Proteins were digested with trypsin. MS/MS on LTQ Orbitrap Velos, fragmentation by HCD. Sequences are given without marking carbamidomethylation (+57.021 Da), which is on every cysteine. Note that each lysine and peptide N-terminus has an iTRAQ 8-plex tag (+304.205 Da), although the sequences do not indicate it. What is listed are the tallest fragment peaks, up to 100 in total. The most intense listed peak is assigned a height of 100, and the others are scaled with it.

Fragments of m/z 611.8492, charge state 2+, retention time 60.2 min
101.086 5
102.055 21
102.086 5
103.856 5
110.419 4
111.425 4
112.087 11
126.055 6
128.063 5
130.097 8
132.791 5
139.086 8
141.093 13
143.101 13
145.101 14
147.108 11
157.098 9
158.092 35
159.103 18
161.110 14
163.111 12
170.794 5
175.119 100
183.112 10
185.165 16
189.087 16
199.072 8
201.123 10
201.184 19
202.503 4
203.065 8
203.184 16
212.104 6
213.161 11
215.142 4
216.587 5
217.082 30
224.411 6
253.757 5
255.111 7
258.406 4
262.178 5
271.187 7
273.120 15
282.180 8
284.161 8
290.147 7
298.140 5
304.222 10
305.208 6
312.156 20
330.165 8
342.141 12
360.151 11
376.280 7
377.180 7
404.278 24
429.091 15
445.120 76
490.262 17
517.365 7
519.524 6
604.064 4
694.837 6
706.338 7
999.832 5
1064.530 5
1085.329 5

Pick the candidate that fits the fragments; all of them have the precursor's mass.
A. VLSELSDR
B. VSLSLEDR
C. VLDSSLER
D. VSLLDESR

A = VLSELSDR. How many b and y ions does each candidate match? 7 for A, 3 for B, 4 for C and 2 for D.

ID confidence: very strong, 99%
Peak annotations:
| m/z | ion |
|---|---|
| 175.12 | y_1 |
| 158.09 | y_1-NH3 |
| 404.28 | b_1 |
| 102.06 | Imm-E |
| 312.16 | int. LSE-H2O |
| 490.26 | y_4 |
| 273.12 | y_2-NH3 |
| 360.15 | y_3-NH3 |
| 112.09 | Imm-R-NH3 |
| 330.17 | int. LSE |
| 290.15 | y_2 |
| 706.34 | y_6 |
| 377.18 | y_3 |
| 517.37 | b_2 |
| 305.21 | whole tag |